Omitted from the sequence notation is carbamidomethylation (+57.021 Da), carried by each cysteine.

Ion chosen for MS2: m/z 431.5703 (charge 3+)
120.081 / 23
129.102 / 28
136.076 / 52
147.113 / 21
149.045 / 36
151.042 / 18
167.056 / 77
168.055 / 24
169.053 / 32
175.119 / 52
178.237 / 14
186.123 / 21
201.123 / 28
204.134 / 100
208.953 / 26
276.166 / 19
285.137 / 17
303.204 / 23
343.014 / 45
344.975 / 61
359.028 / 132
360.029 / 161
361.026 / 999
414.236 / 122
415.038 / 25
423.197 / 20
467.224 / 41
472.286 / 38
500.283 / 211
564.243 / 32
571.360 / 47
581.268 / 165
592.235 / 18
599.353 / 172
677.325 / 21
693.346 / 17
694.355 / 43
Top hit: RLTEVINYER
Est. probability: 0.99
Chemical formula: C56H93N17O18 | Calculated monoisotopic mass: 1291.6884 Da | Matched intensity: 30% | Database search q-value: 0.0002 | Neutral mass: 1291.689 Da
Assigned peaks: y1 at 175.119; y3 at 467.224; y4 at 581.268; y5 at 694.355; b3²⁺ at 186.123; b4 at 500.283; b5 at 599.353; y4-NH3 at 564.243; y5-NH3 at 677.325; a4 at 472.286; a5 at 571.360; Y immonium at 136.076

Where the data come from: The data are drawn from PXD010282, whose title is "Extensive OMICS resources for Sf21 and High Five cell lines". Species listed for the study: Spodoptera frugiperda and Trichoplusia ni. Experimental condition: strain: High Five; material: cells; extract: tryptic peptides, high pH reversed-phase prefractionated; method: MaxQuant Andromeda peak list, HCD FTMS. Proteins were subjected to digestion with trypsin. Fragment m/z values are singly charged equivalents where a charge could be assigned, and as recorded otherwise.